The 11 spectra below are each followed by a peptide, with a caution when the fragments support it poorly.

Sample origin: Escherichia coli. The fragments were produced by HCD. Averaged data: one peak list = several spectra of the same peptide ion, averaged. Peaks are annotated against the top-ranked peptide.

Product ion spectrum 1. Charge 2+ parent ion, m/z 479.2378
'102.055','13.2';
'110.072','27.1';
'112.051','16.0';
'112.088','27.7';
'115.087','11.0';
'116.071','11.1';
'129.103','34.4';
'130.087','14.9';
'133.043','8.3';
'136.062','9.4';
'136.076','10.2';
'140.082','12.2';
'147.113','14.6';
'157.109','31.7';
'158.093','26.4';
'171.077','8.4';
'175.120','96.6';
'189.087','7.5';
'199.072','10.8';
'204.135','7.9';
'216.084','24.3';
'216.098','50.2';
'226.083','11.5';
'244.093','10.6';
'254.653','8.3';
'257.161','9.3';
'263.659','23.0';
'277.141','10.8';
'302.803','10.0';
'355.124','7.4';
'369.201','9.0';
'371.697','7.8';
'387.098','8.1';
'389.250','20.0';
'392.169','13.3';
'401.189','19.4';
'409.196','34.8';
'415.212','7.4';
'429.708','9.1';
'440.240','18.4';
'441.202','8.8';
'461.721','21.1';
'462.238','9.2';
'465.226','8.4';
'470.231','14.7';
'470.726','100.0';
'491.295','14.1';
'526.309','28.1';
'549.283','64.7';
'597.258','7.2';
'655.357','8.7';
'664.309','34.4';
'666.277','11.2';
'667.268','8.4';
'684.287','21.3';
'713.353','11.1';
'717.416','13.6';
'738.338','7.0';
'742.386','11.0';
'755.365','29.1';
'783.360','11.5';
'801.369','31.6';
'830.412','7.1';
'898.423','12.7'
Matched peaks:
175.12 → y1 +R
549.28 → y5
664.31 → y6 +D
801.37 → y7 +H
401.19 → y7^2
409.20 → b3 +RHD
597.26 → b5 +MG
684.29 → b6 +S
783.36 → b7 +V
157.11 → y1-18
158.09 → y1-17
257.16 → y2-17
277.14 → b2-17
666.28 → b6-18
667.27 → b6-17
755.37 → a7
470.23 → precursor-18^2
470.73 → precursor-17^2
110.07 → imm(H)
112.09 → imm(R-17)
Putative peptide: RHDMGSVR
Confidence in the match: very strong
Matched intensity: 51% | Bond coverage: 6 of 7

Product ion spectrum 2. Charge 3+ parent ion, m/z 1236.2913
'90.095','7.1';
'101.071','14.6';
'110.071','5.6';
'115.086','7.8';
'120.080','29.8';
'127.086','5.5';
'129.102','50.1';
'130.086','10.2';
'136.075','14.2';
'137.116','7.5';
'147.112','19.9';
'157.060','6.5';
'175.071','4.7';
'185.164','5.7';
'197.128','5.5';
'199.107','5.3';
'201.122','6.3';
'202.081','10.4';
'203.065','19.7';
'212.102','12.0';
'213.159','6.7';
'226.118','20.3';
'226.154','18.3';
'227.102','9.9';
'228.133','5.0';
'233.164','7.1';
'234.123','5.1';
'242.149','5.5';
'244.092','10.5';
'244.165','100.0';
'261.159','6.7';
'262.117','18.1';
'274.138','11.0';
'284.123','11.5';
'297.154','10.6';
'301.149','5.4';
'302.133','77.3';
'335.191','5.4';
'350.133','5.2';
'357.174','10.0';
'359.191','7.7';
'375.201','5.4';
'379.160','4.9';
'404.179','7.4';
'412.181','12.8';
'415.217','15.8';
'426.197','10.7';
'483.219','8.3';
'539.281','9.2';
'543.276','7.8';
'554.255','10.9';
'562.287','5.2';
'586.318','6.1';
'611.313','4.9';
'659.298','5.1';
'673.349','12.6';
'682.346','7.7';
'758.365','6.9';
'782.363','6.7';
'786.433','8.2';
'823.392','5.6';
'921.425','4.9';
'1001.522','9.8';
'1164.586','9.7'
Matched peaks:
147.11 → y1 +K
335.19 → y3 +ST
202.08 → b2 +SN
129.10 → y1-18
130.09 → y1-17
562.29 → y6-18
539.28 → y12-17^2
1164.59 → y13-17
101.07 → imm(Q)
136.08 → imm(Y)
Putative peptide: SNPQAELIKDVYGIDDALRAIAGDSVSGLGTGGMSTK
Confidence in the match: weak

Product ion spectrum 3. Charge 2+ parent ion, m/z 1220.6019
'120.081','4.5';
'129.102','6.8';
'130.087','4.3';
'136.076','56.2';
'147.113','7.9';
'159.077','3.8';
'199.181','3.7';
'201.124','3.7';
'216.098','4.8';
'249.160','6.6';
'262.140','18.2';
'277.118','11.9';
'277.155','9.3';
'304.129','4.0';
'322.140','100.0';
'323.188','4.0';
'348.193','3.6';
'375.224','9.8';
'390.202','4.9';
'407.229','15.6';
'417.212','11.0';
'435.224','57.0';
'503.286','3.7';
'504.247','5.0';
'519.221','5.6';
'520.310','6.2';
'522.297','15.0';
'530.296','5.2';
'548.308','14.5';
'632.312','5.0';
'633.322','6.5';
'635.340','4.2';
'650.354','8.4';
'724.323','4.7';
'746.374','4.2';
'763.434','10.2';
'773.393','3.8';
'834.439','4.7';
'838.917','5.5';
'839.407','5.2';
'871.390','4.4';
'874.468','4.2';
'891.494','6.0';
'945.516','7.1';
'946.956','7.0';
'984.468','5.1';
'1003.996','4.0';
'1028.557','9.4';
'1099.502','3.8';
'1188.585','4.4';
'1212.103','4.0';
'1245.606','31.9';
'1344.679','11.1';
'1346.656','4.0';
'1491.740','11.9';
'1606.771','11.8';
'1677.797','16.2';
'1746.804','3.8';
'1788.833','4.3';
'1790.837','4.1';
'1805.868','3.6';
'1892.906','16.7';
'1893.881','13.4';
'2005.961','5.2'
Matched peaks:
147.11 → y1 +K
262.14 → y2 +D
375.22 → y3 +I
522.30 → y4 +F
650.35 → y5 +Q
763.43 → y6 +L
891.49 → y7 +Q
1028.56 → y8 +H
1188.59 → y9 +C(+57.02)
1245.61 → y10 +G
1344.68 → y11 +V
1491.74 → y12 +F
746.37 → y12^2
1606.77 → y13 +D
1805.87 → y15 +QA
1892.91 → y16 +S
946.96 → y16^2
2005.96 → y17 +I
159.08 → b2 +SA
322.14 → b3 +Y
435.22 → b4 +L
548.31 → b5 +I
635.34 → b6 +S
834.44 → b8 +QA
1790.84 → b16
129.10 → y1-18
130.09 → y1-17
633.32 → y5-17
874.47 → y7-17
1788.83 → y15-17
304.13 → b3-18
417.21 → b4-18
530.30 → b5-18
407.23 → a4
520.31 → a5
1212.10 → precursor-17^2
201.12 → internal IS
216.10 → internal SQ
249.16 → internal YL-28
277.16 → internal YL
348.19 → internal AYL
504.25 → internal QFID
120.08 → imm(F)
136.08 → imm(Y)
1893.88 → y16+i
Putative peptide: SAYLISQADFVGC(+57.02)HQLQFIDK
Confidence in the match: very strong
Matched intensity: 84% | Bond coverage: 18 of 20

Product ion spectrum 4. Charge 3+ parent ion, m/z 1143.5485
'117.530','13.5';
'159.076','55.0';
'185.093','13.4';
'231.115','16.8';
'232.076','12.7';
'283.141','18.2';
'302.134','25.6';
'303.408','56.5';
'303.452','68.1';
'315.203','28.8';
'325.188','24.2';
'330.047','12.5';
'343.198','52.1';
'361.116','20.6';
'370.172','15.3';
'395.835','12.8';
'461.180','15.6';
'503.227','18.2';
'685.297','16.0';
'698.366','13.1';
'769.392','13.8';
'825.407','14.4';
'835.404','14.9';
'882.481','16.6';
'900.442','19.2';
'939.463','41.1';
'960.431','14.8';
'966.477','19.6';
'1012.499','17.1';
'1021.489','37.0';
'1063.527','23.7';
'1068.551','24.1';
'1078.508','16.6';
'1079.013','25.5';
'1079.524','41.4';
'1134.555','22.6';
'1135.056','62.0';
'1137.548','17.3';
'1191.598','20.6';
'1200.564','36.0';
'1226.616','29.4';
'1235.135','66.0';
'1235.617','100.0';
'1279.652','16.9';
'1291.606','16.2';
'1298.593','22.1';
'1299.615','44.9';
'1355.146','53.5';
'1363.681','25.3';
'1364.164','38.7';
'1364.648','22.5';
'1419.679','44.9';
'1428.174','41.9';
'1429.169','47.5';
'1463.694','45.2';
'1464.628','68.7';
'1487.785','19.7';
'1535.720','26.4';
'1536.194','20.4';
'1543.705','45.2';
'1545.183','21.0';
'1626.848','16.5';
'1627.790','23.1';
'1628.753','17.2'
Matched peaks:
1063.53 → y9
1200.56 → y10 +H
1078.51 → y19^2
1135.06 → y20^2 +L
1191.60 → y21^2 +L
1235.14 → y22^2 +S
1299.62 → y23^2 +E
1363.68 → y24^2 +Q
1428.17 → y25^2 +E
1463.69 → y26^2 +A
1543.71 → y27^2 +C(+57.02)
159.08 → b2 +SA
343.20 → b4 +AL
503.23 → b5 +C(+57.02)
960.43 → b9
1012.50 → y18-17^2
1226.62 → y22-17^2
1355.15 → y24-17^2
1419.68 → y25-17^2
325.19 → b4-18
685.30 → b7-18
315.20 → a4
1137.55 → precursor-18^3
232.08 → internal C(+57.02)A
361.12 → internal C(+57.02)AE
1079.01 → y19^2+i
1079.52 → y19^2+2i
1235.62 → y22^2+i
1364.16 → y24^2+i
1364.65 → y24^2+2i
Putative peptide: SAALC(+57.02)AEQESLLDELLADDLAHC(+57.02)QTQQGTLK
Confidence in the match: strong
Matched intensity: 56% | Bond coverage: 12 of 30

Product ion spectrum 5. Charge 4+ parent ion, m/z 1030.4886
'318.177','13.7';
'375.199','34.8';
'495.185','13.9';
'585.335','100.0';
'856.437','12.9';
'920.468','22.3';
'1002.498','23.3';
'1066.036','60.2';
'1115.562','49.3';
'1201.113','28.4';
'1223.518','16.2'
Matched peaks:
318.18 → y3 +NGK
375.20 → y4 +G
585.34 → y6 +PL
856.44 → y16^2
920.47 → y18^2 +GA
1066.04 → y21^2 +GAY
1115.56 → y22^2 +V
1223.52 → b13
Putative peptide: SNGDGVGGSISYEYEGFGIVGAYGAADRTNLQEAQPLGNGK
Confidence in the match: weak

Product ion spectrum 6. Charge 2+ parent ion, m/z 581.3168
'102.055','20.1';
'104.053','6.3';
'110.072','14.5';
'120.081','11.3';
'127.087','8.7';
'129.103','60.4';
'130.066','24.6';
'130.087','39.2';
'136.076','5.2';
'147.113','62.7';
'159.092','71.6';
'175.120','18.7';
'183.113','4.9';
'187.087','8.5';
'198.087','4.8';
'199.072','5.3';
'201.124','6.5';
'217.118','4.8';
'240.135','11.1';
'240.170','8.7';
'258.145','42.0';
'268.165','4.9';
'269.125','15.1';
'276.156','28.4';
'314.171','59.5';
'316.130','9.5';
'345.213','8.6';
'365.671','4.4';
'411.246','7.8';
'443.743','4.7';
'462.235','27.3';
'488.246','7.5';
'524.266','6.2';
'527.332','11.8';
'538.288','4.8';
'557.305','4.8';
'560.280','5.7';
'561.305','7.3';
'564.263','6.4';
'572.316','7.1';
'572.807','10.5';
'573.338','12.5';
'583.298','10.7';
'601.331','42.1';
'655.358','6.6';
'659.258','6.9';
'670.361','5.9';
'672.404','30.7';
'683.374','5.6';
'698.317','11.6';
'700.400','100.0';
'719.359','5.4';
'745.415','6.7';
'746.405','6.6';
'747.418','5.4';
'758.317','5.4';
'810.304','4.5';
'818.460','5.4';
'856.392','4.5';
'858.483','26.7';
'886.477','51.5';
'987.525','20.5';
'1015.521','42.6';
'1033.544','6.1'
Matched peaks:
147.11 → y1 +K
276.16 → y2 +E
462.24 → y3 +W
561.31 → y4 +V
488.25 → b4
601.33 → b5 +I
700.40 → b6 +V
886.48 → b7 +W
443.74 → b7^2
1015.52 → b8 +E
129.10 → y1-18
130.09 → y1-17
258.15 → y2-18
269.13 → b2-17
683.37 → b6-17
573.34 → a5
672.40 → a6
858.48 → a7
987.53 → a8
572.32 → precursor-18^2
572.81 → precursor-17^2
316.13 → internal WE
102.06 → imm(E)
159.09 → imm(W)
Putative peptide: RETTIVWEK
Confidence in the match: very strong
Matched intensity: 67% | Bond coverage: 5 of 8

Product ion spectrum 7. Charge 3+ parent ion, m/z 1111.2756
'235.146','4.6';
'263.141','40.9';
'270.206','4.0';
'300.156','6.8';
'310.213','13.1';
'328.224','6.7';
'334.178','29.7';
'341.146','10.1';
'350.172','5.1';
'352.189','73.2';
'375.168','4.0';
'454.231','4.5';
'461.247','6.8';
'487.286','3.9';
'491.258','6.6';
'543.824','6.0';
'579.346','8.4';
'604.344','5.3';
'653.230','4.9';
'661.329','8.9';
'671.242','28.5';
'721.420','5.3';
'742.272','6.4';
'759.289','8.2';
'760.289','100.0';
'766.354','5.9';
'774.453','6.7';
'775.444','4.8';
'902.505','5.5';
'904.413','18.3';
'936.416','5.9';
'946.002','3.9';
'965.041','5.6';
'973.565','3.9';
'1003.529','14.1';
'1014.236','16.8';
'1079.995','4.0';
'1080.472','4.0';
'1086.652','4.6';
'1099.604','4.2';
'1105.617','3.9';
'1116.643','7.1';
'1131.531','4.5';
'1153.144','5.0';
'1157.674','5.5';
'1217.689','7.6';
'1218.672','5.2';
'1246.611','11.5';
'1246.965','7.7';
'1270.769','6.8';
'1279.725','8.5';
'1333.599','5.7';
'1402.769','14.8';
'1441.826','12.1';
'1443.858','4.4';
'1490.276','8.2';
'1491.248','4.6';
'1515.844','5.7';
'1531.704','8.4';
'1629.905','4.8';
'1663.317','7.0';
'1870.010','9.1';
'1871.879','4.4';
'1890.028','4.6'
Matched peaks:
491.26 → y5
604.34 → y6 +I
774.45 → y8 +GI
902.51 → y9 +Q
1116.64 → y11 +IT
1217.69 → y12 +T
1402.77 → y14 +GQ
1515.84 → y15 +L
946.00 → y18^2 +PYN(+0.98)
1490.28 → y29^2
973.57 → b9
487.29 → b9^2
1086.65 → b10 +L
543.82 → b10^2
1157.67 → b11 +A
579.35 → b11^2
1270.77 → b12 +I
1441.83 → b14 +GN
721.42 → b14^2
1099.60 → y11-17
1105.62 → precursor-17^3
375.17 → internal NPY
775.44 → y8+i
1218.67 → y12+i
Putative peptide: RVPHIGDVVLAIGNPYN(+0.98)LGQTITQGIISATGR
Confidence in the match: very strong
Matched intensity: 22% | Bond coverage: 14 of 31

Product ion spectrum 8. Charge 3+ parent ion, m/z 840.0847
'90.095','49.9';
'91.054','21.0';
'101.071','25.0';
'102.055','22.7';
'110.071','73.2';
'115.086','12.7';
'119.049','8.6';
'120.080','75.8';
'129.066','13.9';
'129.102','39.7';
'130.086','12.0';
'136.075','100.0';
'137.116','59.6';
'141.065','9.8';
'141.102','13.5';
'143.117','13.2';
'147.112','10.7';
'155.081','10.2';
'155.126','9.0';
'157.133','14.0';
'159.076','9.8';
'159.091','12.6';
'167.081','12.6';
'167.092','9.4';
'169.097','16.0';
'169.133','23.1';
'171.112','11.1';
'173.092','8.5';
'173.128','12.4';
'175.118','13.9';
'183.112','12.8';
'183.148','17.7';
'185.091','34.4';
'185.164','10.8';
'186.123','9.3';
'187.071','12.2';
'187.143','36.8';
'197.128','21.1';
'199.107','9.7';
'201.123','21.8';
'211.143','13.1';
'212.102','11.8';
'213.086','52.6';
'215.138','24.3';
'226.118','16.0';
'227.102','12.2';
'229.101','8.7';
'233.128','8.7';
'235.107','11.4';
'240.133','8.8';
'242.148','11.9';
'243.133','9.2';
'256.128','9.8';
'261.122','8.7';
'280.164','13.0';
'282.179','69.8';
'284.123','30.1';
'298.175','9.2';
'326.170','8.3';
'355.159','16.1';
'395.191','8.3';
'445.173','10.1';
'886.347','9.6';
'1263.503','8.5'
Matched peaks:
147.11 → y1 +K
886.35 → b7
1263.50 → b10 +YVD
129.10 → y1-18
130.09 → y1-17
201.12 → y2-17
101.07 → imm(Q)
102.06 → imm(E)
136.08 → imm(Y)
Putative peptide: RYYGGC(+57.02)EYVDIVEQLAIDRAK
Confidence in the match: weak

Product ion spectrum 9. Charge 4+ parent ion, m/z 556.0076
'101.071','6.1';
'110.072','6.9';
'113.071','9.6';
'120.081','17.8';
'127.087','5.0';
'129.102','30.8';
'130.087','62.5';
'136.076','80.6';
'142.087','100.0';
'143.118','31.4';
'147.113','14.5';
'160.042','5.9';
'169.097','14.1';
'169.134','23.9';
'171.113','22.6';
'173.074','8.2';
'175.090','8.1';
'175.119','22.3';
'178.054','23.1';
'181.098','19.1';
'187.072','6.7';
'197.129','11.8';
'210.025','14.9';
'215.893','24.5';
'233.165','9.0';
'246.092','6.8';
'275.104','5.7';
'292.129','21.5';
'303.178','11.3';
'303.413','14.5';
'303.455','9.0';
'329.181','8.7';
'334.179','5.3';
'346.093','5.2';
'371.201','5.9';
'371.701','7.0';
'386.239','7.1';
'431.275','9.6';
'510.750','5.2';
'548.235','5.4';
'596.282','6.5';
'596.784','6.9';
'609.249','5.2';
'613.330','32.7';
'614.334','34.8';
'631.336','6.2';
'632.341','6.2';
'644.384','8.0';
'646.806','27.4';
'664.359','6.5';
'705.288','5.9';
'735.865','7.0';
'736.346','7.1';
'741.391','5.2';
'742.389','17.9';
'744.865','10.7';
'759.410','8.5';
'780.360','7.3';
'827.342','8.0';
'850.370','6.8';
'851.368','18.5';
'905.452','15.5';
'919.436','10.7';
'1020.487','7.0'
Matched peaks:
175.12 → y1 +R
303.18 → y2 +Q
431.28 → y3 +K
644.38 → y5 +NV
759.41 → y6 +D
919.44 → y7 +C(+57.02)
1020.49 → y8 +T
510.75 → y8^2
596.28 → y10^2 +GN
646.81 → y11^2 +T
744.87 → y13^2 +PV
741.39 → y6-18
742.39 → y6-17
371.20 → y6-18^2
371.70 → y6-17^2
735.87 → y13-18^2
736.35 → y13-17^2
101.07 → imm(Q)
596.78 → y10^2+i
Putative peptide: RGMGESN(+0.98)PVTGNTC(+57.02)DNVKQR
Confidence in the match: very strong
Matched intensity: 19% | Bond coverage: 10 of 19

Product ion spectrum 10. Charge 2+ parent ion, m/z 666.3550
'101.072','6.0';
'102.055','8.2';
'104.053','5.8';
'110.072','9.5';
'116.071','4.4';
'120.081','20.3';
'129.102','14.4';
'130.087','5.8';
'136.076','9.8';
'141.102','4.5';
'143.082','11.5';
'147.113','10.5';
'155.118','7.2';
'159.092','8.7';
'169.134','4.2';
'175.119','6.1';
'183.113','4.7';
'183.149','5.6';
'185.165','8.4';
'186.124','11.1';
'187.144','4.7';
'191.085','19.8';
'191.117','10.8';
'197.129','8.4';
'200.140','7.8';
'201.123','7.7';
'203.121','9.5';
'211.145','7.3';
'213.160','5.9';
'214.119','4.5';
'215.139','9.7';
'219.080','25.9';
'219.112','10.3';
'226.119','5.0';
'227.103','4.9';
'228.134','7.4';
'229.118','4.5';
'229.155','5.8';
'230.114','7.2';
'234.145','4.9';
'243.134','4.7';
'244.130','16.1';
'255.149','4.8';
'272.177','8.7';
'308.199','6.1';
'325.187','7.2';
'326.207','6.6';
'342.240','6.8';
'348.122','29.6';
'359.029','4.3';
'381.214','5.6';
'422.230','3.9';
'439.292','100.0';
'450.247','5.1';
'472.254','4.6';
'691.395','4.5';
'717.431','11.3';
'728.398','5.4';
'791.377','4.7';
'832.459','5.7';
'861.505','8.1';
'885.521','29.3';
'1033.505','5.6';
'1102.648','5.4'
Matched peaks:
147.11 → y1 +K
717.43 → y7
885.52 → y9 +PA
219.08 → b2 +SM
348.12 → b3 +E
129.10 → y1-18
130.09 → y1-17
229.16 → y2-17
191.09 → a2
228.13 → internal AGV
472.25 → internal PFAGV
102.06 → imm(E)
104.05 → imm(M)
120.08 → imm(F)
Putative peptide: SMEVPAPFAGVVK
Confidence in the match: strong
Matched intensity: 31% | Bond coverage: 5 of 12

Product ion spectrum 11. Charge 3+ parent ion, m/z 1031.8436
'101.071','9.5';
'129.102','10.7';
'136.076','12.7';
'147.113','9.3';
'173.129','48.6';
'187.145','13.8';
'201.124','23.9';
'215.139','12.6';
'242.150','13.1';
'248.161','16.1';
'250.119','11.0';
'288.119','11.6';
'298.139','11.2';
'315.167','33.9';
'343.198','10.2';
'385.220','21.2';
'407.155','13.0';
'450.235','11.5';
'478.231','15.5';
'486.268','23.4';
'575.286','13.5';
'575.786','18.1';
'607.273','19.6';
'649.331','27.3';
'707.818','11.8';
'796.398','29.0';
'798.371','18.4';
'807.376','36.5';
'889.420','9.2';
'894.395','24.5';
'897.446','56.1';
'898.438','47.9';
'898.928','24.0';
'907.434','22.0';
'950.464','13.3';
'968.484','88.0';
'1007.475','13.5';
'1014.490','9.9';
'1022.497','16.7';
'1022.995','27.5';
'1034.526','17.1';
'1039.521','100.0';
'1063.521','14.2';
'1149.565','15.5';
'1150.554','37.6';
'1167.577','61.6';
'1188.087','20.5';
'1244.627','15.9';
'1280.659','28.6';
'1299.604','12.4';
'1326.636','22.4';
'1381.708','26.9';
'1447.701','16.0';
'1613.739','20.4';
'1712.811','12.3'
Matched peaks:
147.11 → y1 +K
248.16 → y2 +T
385.22 → y3 +H
486.27 → y4 +T
649.33 → y5 +Y
796.40 → y6 +F
897.45 → y7 +T
968.48 → y8 +A
1039.52 → y9 +A
1167.58 → y10 +Q
1280.66 → y11 +L
1381.71 → y12 +T
201.12 → b2 +SI
315.17 → b3 +N
478.23 → b4 +Y
607.27 → b5 +E
1034.53 → b9
1326.64 → b11 +YE
1613.74 → b14 +TAD
807.38 → b14^2
1712.81 → b15 +V
907.43 → b16^2 +T
1063.52 → b19^2 +LQA
1149.57 → b21^2 +AT
129.10 → y1-18
950.46 → y8-18
1022.50 → y9-17
1150.55 → y10-17
575.29 → y10-18^2
575.79 → y10-17^2
298.14 → b3-17
798.37 → b14-18^2
898.93 → b16-17^2
173.13 → a2
450.24 → a4
187.15 → internal TL-28
215.14 → internal TL
242.15 → internal LQ
288.12 → internal TAD
343.20 → internal TLQ
407.16 → internal NYE
101.07 → imm(Q)
136.08 → imm(Y)
898.44 → y7+i
Putative peptide: SINYELGTRYETADVTLQAATFYTHTK
Confidence in the match: very strong
Matched intensity: 87% | Bond coverage: 19 of 26